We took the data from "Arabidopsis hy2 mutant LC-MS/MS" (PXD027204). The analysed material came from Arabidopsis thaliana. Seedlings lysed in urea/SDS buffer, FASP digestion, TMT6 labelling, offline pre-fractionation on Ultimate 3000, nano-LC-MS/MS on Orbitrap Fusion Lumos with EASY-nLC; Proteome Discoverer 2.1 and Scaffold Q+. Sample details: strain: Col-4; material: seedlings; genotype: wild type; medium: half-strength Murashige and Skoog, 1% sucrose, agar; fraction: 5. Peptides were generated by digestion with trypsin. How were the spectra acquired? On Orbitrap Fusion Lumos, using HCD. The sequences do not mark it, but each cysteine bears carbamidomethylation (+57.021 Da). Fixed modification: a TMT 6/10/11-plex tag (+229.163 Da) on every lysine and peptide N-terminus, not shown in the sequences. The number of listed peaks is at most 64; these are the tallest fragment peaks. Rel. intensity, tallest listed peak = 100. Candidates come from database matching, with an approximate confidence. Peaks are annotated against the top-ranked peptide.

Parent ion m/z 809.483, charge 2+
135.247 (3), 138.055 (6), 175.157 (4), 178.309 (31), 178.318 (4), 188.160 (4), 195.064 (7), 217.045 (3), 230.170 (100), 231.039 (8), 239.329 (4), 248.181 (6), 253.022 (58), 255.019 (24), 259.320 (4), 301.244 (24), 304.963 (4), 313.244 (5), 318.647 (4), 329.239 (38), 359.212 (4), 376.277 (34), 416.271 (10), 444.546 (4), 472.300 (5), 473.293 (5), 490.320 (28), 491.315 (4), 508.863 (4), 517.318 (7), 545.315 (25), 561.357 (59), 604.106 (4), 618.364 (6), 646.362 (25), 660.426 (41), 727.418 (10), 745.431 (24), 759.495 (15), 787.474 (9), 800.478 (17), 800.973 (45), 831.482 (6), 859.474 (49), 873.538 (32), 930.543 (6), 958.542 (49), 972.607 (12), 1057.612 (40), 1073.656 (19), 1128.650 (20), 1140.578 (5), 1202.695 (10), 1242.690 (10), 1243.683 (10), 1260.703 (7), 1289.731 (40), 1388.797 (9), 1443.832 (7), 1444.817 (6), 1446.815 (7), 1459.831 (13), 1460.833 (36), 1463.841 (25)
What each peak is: 230.170 is intact tag | 561.357 is y3 | 859.474 is b6 | 958.542 is b7 | 800.973 is prec-17^2 | 660.426 is y4 | 1057.612 is b8 | 1289.731 is y10 | 329.239 is b1 | 376.277 is y1 | 873.538 is y6 | 490.320 is y2 | 545.315 is b3 | 646.362 is b4 | 745.431 is b5 | 301.244 is a1 | 1128.650 is b9 | 1073.656 is y8 | 800.478 is prec-18^2 | 759.495 is y5 | 972.607 is y7 | 416.271 is b2 | 1243.683 is b10 isotope | 1202.695 is y9 | 1242.690 is b10 | 727.418 is b5-18 | 517.318 is a3 | 831.482 is a6 | 930.543 is a7 | 618.364 is a4 | 473.293 is y2-17
Leading candidate: VSETVNVVANK - near certain
PTMs: only the fixed ones; Molecular formula: C65[13C]8H126N16[15N]2O22; Calculated mass: 1616.9503 Da; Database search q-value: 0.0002; Order taken from the database: none